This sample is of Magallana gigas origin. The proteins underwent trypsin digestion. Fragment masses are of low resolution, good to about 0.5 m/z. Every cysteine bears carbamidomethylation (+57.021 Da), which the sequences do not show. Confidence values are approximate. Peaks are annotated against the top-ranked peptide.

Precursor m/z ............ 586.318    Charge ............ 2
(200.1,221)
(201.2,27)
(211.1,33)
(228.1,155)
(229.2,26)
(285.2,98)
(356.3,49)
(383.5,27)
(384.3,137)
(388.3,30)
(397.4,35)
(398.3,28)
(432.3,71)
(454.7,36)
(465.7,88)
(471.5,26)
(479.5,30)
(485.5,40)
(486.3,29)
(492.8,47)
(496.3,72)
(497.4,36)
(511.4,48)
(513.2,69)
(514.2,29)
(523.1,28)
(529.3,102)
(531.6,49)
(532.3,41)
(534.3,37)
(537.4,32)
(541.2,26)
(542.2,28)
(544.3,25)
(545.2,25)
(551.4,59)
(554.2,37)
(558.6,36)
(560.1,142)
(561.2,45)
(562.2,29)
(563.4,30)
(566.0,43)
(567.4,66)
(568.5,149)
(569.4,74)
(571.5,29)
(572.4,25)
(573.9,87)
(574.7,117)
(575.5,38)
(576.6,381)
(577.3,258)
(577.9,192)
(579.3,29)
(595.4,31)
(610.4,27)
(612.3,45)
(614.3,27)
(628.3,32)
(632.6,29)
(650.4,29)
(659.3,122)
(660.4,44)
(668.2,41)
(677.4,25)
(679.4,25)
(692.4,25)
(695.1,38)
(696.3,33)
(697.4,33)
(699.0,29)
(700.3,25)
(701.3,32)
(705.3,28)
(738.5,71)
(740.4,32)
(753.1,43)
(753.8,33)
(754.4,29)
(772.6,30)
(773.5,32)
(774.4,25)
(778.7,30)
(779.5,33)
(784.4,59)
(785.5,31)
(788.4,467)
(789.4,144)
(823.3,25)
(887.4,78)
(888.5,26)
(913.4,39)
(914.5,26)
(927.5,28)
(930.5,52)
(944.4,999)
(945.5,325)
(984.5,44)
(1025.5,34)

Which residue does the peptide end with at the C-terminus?
Lysine, written K.

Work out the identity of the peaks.
432.3  y(4)
560.1  y(5) +Q
659.3  y(6) +V
788.4  y(7) +E
887.4  y(8) +V
944.4  y(9) +G
529.3  y(10) 2+ +I
228.1  b(2) +NI
285.2  b(3) +G
384.3  b(4) +V
513.2  b(5) +E
612.3  b(6) +V
740.4  b(7) +Q
1025.5  b(10) +DVA
211.1  b(2)-NH3
496.3  b(5)-NH3
595.4  b(6)-NH3
200.1  a(2) or y(2)-H2O
577.3  precursor-H2O 2+
514.2  b(5) M+1
561.2  y(5) M+1
660.4  y(6) M+1
789.4  y(7) M+1
888.5  y(8) M+1
945.5  y(9) M+1

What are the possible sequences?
{"NIGVEVQDVAK": "99%"}

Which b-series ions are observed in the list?
b2, b3, b4, b5, b6, b7 and b10.

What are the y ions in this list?
y4, y5, y6, y7, y8, y9 and y10.

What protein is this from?
Transporter (A0A8W8KEG0), residues 394 to 404 (not unique: other genes encoding it, 1).

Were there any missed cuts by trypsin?
Zero.